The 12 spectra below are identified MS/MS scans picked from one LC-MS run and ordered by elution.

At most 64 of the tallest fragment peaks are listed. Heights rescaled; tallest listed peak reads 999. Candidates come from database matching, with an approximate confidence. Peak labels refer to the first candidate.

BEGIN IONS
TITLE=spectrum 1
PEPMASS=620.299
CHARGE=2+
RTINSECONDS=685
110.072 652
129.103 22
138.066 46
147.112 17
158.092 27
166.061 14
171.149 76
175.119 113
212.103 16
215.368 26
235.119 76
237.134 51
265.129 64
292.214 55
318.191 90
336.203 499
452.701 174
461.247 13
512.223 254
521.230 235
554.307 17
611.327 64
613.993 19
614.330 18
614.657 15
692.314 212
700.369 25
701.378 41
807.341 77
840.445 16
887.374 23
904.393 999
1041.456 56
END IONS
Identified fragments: 175.12 [y(1)] | 461.25 [y(5)] | 692.31 [y(7)] | 807.34 [y(8)] | 904.39 [y(9)] | 452.70 [y(9)²⁺] | 1041.46 [y(10)] | 521.23 [y(10)²⁺] | 336.20 [b(3)] | 158.09 [y(1)-NH3] | 887.37 [y(9)-NH3] | 512.22 [y(10)-H2O²⁺] | 318.19 [b(3)-H2O] | 171.15 [a(2)] | 235.12 [int. HP] | 237.13 [int. VH] | 110.07 [imm(H)]
Likeliest peptide: VVHPDAC[Carbamidomethyl]AGSAR
Reliability: very strong
Not ruled out: none in contention
Calculated monoisotopic mass: 1238.5826 Da
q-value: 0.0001
Protein match: Heat shock protein, hsp90-family (FRAAL0126, Q0RUD5)

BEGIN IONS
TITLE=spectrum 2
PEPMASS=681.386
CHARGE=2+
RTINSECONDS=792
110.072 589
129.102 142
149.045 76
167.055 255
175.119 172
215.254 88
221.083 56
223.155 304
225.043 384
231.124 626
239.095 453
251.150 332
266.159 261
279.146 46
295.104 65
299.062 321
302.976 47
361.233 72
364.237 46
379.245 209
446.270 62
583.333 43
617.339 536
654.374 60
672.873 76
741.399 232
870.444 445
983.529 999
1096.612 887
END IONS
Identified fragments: 175.12 [y(1)] | 446.27 [y(4)] | 583.33 [y(5)] | 654.37 [y(6)] | 741.40 [y(7)] | 870.44 [y(8)] | 983.53 [y(9)] | 1096.61 [y(10)] | 617.34 [y(11)²⁺] | 266.16 [b(2)] | 379.25 [b(3)] | 361.23 [b(3)-H2O] | 672.87 [parent-NH3²⁺] | 223.16 [int. HI-CO] | 251.15 [int. HI] | 364.24 [int. HII] | 110.07 [imm(H)]
Likeliest peptide: KHIIESAHASLR
Reliability: very strong
Not ruled out: none in contention
Calculated monoisotopic mass: 1360.7575 Da
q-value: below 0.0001
Protein match: Potassium channel beta chain (FRAAL5130, Q0RFH3)

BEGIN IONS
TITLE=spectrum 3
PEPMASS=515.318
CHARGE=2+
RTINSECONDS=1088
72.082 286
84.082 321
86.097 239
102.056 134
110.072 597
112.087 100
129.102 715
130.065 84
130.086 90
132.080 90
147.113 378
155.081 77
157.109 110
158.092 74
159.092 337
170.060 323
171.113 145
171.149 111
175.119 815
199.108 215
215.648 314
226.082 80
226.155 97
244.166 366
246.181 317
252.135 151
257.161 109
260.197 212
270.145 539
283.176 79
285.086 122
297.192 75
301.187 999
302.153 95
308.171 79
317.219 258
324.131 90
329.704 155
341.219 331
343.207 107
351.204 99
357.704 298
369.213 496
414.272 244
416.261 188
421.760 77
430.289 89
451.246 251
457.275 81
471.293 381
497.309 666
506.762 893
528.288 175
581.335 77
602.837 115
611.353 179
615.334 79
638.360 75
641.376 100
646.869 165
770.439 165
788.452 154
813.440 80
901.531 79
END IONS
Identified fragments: 147.11 [y(1)] | 260.20 [y(2)] | 788.45 [y(7)] | 901.53 [y(8)] | 770.44 [b(7)] | 129.10 [y(1)-H2O] | 130.09 [y(1)-NH3] | 84.08 [imm(K-NH3)] | 86.10 [imm(L/I)]
Likeliest peptide: KIKIDGDLK
Reliability: strong
Not ruled out: none in contention
Calculated monoisotopic mass: 1028.6230 Da
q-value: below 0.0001
Protein match: SCP2 domain-containing protein (FRAAL5608, Q0RE70)

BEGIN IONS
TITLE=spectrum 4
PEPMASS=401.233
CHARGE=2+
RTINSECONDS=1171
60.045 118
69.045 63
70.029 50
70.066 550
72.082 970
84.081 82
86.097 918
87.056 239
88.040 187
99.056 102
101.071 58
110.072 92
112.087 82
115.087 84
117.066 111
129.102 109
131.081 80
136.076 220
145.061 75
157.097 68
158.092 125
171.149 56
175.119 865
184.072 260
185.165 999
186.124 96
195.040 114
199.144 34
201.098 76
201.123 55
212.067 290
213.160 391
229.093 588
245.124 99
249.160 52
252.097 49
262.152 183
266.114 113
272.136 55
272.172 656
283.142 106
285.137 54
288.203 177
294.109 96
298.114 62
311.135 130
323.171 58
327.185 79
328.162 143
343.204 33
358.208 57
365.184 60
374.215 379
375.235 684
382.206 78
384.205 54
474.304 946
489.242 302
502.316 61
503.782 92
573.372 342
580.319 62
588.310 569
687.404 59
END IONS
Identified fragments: 175.12 [y(1)] | 262.15 [y(2)] | 375.24 [y(3)] | 474.30 [y(4)] | 573.37 [y(5)] | 229.09 [b(2)] | 328.16 [b(3)] | 158.09 [y(1)-NH3] | 245.12 [y(2)-NH3] | 358.21 [y(3)-NH3] | 212.07 [b(2)-NH3] | 311.14 [b(3)-NH3] | 87.06 [a(1)] | 201.10 [a(2)] | 171.15 [int. VV-CO] | 185.17 [int. VL-CO] | 199.14 [int. VV] | 201.12 [int. LS] | 213.16 [int. VL] | 60.05 [imm(S)] | 72.08 [imm(V)] | 86.10 [imm(L/I)] | 112.09 [imm(R-NH3)]
Likeliest peptide: NNVVLSR
Reliability: very strong
Not ruled out: none in contention
Calculated monoisotopic mass: 800.4505 Da
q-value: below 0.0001
Protein match: Small ribosomal subunit protein bS1 (rpsA, Q0RPU6)

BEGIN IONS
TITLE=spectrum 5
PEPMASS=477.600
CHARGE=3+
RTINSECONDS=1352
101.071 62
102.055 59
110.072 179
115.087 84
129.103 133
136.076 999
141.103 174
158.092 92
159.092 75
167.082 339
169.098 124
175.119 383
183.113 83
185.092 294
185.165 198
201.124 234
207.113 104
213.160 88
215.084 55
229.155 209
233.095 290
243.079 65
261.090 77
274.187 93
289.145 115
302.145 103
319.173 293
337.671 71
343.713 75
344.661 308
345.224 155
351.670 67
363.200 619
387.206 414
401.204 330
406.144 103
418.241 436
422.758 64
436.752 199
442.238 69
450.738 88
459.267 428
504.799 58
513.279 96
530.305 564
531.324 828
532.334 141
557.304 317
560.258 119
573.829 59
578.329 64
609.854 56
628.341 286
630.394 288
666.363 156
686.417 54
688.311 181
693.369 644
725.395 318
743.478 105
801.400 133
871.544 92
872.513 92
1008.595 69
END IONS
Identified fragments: 175.12 [y(1)] | 319.17 [y(3)] | 418.24 [y(4)] | 531.32 [y(5)] | 630.39 [y(6)] | 743.48 [y(7)] | 871.54 [y(8)] | 1008.60 [y(9)] | 504.80 [y(9)²⁺] | 666.36 [y(12)²⁺] | 560.26 [b(5)] | 688.31 [b(6)] | 344.66 [b(6)²⁺] | 801.40 [b(7)] | 401.20 [b(7)²⁺] | 450.74 [b(8)²⁺] | 158.09 [y(1)-NH3] | 302.15 [y(3)-NH3] | 129.10 [a(2)] | 101.07 [imm(Q)] | 102.06 [imm(E)] | 110.07 [imm(H)]
Likeliest peptide: VGEHHQLVLVSGR
Reliability: very strong
Not ruled out: none in contention
Calculated monoisotopic mass: 1429.7790 Da
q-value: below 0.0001
Protein match: VOC domain-containing protein (FRAAL3406, Q0RKA8)

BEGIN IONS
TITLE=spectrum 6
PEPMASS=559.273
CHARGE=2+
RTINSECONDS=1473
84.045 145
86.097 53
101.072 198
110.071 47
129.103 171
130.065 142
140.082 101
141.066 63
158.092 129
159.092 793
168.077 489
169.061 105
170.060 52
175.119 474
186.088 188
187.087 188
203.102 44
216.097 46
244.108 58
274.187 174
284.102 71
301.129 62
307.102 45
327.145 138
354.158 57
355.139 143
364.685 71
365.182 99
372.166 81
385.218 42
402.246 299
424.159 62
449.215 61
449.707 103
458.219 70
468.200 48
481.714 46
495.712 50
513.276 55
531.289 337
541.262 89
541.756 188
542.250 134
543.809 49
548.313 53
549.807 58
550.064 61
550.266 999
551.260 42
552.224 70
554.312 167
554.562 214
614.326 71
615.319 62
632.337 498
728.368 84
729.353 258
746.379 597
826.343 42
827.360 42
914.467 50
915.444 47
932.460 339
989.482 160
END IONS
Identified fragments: 175.12 [y(1)] | 274.19 [y(2)] | 402.25 [y(3)] | 531.29 [y(4)] | 632.34 [y(5)] | 746.38 [y(6)] | 932.46 [y(7)] | 989.48 [y(8)] | 186.09 [b(2)] | 372.17 [b(3)] | 385.22 [y(3)-NH3] | 513.28 [y(4)-H2O] | 614.33 [y(5)-H2O] | 728.37 [y(6)-H2O] | 729.35 [y(6)-NH3] | 364.69 [y(6)-H2O²⁺] | 365.18 [y(6)-NH3²⁺] | 458.22 [y(7)-NH3²⁺] | 168.08 [b(2)-H2O] | 169.06 [b(2)-NH3] | 354.16 [b(3)-H2O] | 355.14 [b(3)-NH3] | 468.20 [b(4)-H2O] | 826.34 [b(7)-H2O] | 101.07 [a(1)] | 158.09 [a(2)] | 550.27 [parent-H2O²⁺] | 216.10 [int. NT] | 244.11 [int. GW] | 301.13 [int. WN] | 84.05 [imm(E-H2O)] | 159.09 [imm(W)]
Likeliest peptide: QGWNTEQVR
Reliability: very strong
Not ruled out: none in contention
Calculated monoisotopic mass: 1116.5312 Da
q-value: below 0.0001
Protein match: Dehydrogenase (FRAAL2449, Q0RMZ8)

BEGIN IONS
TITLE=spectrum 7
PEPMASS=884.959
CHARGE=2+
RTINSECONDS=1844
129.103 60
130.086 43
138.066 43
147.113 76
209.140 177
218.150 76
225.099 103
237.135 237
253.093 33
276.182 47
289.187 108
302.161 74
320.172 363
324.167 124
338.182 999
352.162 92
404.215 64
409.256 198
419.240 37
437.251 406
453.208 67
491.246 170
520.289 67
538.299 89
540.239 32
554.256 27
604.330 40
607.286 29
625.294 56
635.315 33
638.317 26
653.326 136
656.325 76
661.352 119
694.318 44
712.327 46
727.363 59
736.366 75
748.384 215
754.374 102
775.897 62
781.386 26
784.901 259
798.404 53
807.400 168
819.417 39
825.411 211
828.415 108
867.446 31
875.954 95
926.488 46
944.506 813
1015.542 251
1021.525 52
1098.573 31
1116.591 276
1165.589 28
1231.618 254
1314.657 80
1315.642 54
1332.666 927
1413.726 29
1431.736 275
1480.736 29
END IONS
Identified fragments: 147.11 [y(1)] | 218.15 [y(2)] | 289.19 [y(3)] | 404.22 [y(4)] | 491.25 [y(5)] | 604.33 [y(6)] | 661.35 [y(7)] | 748.38 [y(8)] | 944.51 [y(10)] | 1015.54 [y(11)] | 1116.59 [y(12)] | 1231.62 [y(13)] | 1332.67 [y(14)] | 1431.74 [y(15)] | 784.90 [y(16)²⁺] | 828.42 [y(17)²⁺] | 338.18 [b(3)] | 437.25 [b(4)] | 538.30 [b(5)] | 653.33 [b(6)] | 754.37 [b(7)] | 825.41 [b(8)] | 1021.53 [b(10)] | 1165.59 [b(12)] | 1480.74 [b(15)] | 129.10 [y(1)-H2O] | 130.09 [y(1)-NH3] | 926.49 [y(10)-H2O] | 1098.57 [y(12)-H2O] | 1314.66 [y(14)-H2O] | 1315.64 [y(14)-NH3] | 1413.73 [y(15)-H2O] | 775.90 [y(16)-H2O²⁺] | 819.42 [y(17)-H2O²⁺] | 320.17 [b(3)-H2O] | 419.24 [b(4)-H2O] | 520.29 [b(5)-H2O] | 635.32 [b(6)-H2O] | 736.37 [b(7)-H2O] | 807.40 [b(8)-H2O] | 409.26 [a(4)] | 875.95 [parent-H2O²⁺] | 209.14 [int. HV-CO] | 225.10 [int. SH] | 237.14 [int. HV] | 324.17 [int. SHV] | 453.21 [int. HVTD]
Likeliest peptide: ISHVTDTAPVSGLSDAAK
Reliability: very strong
Not ruled out: none in contention
Calculated monoisotopic mass: 1767.9003 Da
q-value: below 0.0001
Protein match: Uncharacterized protein (FRAAL6767, Q0RAZ8)

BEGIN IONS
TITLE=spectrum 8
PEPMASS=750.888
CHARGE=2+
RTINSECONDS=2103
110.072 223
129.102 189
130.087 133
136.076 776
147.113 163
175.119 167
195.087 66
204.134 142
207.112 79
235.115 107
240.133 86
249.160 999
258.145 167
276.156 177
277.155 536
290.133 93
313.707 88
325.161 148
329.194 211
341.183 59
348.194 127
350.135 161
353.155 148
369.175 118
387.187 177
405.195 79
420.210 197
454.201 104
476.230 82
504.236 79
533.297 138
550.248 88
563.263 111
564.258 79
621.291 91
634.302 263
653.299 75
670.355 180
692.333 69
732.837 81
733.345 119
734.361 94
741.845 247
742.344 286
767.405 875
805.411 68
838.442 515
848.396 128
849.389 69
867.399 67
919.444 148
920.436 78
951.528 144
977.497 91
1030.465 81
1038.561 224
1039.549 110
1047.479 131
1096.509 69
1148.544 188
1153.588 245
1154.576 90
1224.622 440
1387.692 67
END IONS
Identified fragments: 147.11 [y(1)] | 204.13 [y(2)] | 420.21 [y(4)] | 533.30 [y(5)] | 670.36 [y(6)] | 767.41 [y(7)] | 838.44 [y(8)] | 951.53 [y(9)] | 1038.56 [y(10)] | 1153.59 [y(11)] | 1224.62 [y(12)] | 1387.69 [y(13)] | 277.16 [b(2)] | 348.19 [b(3)] | 550.25 [b(5)] | 129.10 [y(1)-H2O] | 130.09 [y(1)-NH3] | 249.16 [a(2)] | 350.14 [int. YAD] | 387.19 [int. ADSI] | 110.07 [imm(H)] | 136.08 [imm(Y)]
Likeliest peptide: IYADSIAPHLSEGK
Reliability: very strong
Not ruled out: none in contention
Calculated monoisotopic mass: 1499.7620 Da
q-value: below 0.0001
Protein match: Ketol-acid reductoisomerase (NADP(+)) (ilvC, Q0RDI8)

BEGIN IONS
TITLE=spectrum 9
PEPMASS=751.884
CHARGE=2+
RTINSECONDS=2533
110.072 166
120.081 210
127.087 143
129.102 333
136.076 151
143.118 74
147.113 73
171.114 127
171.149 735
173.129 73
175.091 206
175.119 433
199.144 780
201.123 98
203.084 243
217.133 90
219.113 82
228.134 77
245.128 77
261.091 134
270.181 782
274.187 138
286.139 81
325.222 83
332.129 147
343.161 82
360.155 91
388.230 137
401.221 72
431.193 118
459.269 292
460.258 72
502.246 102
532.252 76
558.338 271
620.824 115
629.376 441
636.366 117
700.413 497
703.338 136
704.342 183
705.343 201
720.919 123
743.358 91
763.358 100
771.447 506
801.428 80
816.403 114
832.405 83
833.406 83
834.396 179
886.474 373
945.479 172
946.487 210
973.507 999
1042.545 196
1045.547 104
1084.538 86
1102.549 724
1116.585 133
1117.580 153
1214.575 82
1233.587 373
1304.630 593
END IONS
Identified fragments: 175.12 [y(1)] | 388.23 [y(4)] | 459.27 [y(5)] | 558.34 [y(6)] | 629.38 [y(7)] | 700.41 [y(8)] | 771.45 [y(9)] | 886.47 [y(10)] | 973.51 [y(11)] | 1102.55 [y(12)] | 1233.59 [y(13)] | 1304.63 [y(14)] | 199.14 [b(2)] | 270.18 [b(3)] | 401.22 [b(4)] | 1084.54 [y(12)-H2O] | 171.15 [a(2)] | 143.12 [int. VA-CO] | 171.11 [int. VA] | 175.09 [int. AM-CO] | 203.08 [int. AM] | 261.09 [int. ME] | 332.13 [int. AME] | 431.19 [int. VAME]
Likeliest peptide: VVAMESDAAAVAAAAR
Reliability: very strong
Not ruled out: none in contention
Calculated monoisotopic mass: 1501.7559 Da
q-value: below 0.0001
Protein match: RNA methyltransferase (FRAAL2087, Q0RNZ9)

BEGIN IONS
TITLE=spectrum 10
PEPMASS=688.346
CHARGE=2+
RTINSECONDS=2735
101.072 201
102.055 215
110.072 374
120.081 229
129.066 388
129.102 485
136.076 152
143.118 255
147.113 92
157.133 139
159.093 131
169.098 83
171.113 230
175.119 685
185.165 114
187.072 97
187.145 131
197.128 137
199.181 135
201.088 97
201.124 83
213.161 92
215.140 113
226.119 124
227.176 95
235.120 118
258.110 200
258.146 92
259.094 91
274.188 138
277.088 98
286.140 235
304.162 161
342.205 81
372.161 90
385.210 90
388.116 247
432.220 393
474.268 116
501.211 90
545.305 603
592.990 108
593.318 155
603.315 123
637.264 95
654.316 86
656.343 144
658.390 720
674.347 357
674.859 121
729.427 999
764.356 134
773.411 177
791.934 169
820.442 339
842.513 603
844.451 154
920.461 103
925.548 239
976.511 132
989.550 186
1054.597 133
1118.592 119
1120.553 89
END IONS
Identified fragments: 175.12 [y(1)] | 304.16 [y(2)] | 432.22 [y(3)] | 545.31 [y(4)] | 658.39 [y(5)] | 729.43 [y(6)] | 842.51 [y(7)] | 989.55 [y(8)] | 1118.59 [y(9)] | 129.07 [b(2)] | 258.11 [b(3)] | 925.55 [y(8)-CH4SO] | 1054.60 [y(9)-CH4SO] | 101.07 [a(2)] | 102.06 [imm(E)]
Likeliest peptide: GAEEM[Oxidation]LALLQER
Reliability: very strong
Not ruled out: none in contention
Calculated monoisotopic mass: 1374.6813 Da
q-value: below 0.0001
Protein match: Probable allantoicase (alc, Q0RQQ6)

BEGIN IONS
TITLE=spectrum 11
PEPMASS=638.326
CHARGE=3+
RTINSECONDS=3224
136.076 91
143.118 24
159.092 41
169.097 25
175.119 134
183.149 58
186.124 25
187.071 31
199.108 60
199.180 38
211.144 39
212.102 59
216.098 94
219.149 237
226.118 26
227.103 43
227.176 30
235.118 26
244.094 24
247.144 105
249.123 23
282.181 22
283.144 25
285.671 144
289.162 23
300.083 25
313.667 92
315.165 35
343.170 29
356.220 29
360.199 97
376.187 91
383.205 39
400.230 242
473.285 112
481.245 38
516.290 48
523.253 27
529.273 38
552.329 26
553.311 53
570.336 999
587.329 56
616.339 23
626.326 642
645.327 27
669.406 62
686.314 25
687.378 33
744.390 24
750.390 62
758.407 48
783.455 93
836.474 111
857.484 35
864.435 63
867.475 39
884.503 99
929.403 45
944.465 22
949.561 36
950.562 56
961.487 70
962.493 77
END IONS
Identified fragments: 175.12 [y(1)] | 400.23 [y(3)] | 529.27 [y(4)] | 626.33 [y(5)] | 313.67 [y(5)²⁺] | 227.18 [b(2)] | 356.22 [b(3)] | 616.34 [b(5)] | 687.38 [b(6)] | 758.41 [b(7)] | 857.48 [b(8)] | 383.21 [y(3)-NH3] | 199.18 [a(2)]
Likeliest peptide: LLELM[Oxidation]AAVDDSIPEPQR
Reliability: very strong
Not ruled out: none in contention
Calculated monoisotopic mass: 1911.9612 Da
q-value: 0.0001
Protein match: Elongation factor Tu (tuf, Q0RRS3)
Probable co-eluting peptide: FVEFYGEGVTNVPLANR [z=3] - 247.14 [b(2)] | 289.16 [y(2)] | 360.20 [y(3)] | 376.19 [b(3)] | 473.29 [y(4)] | 523.25 [b(4)] | 570.34 [y(5)] | 669.41 [y(6)] | 686.31 [b(5)] | 929.40 [b(8)]

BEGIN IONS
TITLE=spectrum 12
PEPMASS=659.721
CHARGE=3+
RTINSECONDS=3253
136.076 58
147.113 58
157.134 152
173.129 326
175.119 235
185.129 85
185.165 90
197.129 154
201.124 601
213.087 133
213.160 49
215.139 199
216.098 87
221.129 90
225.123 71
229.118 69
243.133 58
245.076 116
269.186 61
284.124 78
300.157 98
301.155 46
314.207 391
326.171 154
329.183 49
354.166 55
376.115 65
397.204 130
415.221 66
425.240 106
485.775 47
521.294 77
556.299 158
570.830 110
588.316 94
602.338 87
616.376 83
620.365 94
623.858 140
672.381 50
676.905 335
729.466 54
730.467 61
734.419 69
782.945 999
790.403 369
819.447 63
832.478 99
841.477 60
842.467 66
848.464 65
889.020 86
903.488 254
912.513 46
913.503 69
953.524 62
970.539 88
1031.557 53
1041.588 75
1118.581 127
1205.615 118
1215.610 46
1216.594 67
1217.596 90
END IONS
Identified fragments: 175.12 [y(1)] | 970.54 [y(9)] | 485.78 [y(9)²⁺] | 1041.59 [y(10)] | 521.29 [y(10)²⁺] | 570.83 [y(11)²⁺] | 620.37 [y(12)²⁺] | 676.91 [y(13)²⁺] | 734.42 [y(14)²⁺] | 782.95 [y(15)²⁺] | 832.48 [y(16)²⁺] | 889.02 [y(17)²⁺] | 201.12 [b(2)] | 314.21 [b(3)] | 953.52 [y(9)-NH3] | 173.13 [a(2)] | 185.17 [int. LV-CO] | 197.13 [int. VP] | 213.09 [int. PD] | 213.16 [int. LV] | 229.12 [int. DI] | 300.16 [int. AEV] | 326.17 [int. PDI] | 425.24 [int. LVPD]
Likeliest peptide: SLLVPDIVVAPSAEVVGRR
Reliability: very strong
Not ruled out: none in contention
Calculated monoisotopic mass: 1976.1419 Da
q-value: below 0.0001
Protein match: Putative restriction endonuclease domain-containing protein (FRAAL6702, Q0RB63)

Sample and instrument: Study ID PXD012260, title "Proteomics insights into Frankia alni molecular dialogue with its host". The biological material was derived from Frankia alni ACN14a. Sample details: strain: ACN14a. The proteins had been digested by trypsin. Instrument = Q Exactive.